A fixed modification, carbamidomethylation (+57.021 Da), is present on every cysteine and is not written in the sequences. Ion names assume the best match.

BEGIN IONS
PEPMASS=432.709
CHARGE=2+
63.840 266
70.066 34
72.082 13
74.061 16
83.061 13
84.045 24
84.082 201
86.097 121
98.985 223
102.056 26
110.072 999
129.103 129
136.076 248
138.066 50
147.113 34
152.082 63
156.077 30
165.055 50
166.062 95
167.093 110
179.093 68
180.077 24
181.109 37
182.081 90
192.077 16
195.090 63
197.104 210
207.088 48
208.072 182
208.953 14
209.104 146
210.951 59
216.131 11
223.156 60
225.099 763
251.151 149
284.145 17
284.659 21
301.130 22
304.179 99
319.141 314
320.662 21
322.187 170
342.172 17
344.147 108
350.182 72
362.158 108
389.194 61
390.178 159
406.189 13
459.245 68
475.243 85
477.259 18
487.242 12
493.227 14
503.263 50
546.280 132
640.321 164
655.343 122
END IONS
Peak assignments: 182.081 -> y1 +Y, 319.141 -> y2 +H, 390.178 -> y3 +A, 503.263 -> y4 +L, 640.321 -> y5 +H, 320.662 -> y5 2+, 389.194 -> y6 2+ +H, 225.099 -> b2 +SH, 362.158 -> b3 +H, 475.243 -> b4 +L, 546.280 -> b5 +A, 342.172 -> b6 2+ +H, 301.130 -> y2-H2O, 207.088 -> b2-H2O, 344.147 -> b3-H2O, 197.104 -> a2, 181.109 -> int. AH-CO, 209.104 -> int. AH, 223.156 -> int. HL-CO, 251.151 -> int. HL, 322.187 -> int. HLA, 459.245 -> int. HHLA, 86.097 -> immonium L/I, 110.072 -> immonium H, 136.076 -> immonium Y
Peptide: SHHLAHY - 0.99
Modified residues: none | Elemental formula: C39H53N13O10 | Calculated mass: 863.4038 Da | From protein: Secretogranin-1 (Chgb, P16014) | Position in protein: 333-339 | Termini: one end was not made by the enzyme | Order not shown by the fragments: none

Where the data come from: Sample origin: Mus musculus. The sample: strain: NOD; material: pancreatic islets. Peptides were produced with trypsin as the protease. Instrument used: timsTOF. Fragments with a clear isotope pattern were recalculated as singly charged ions.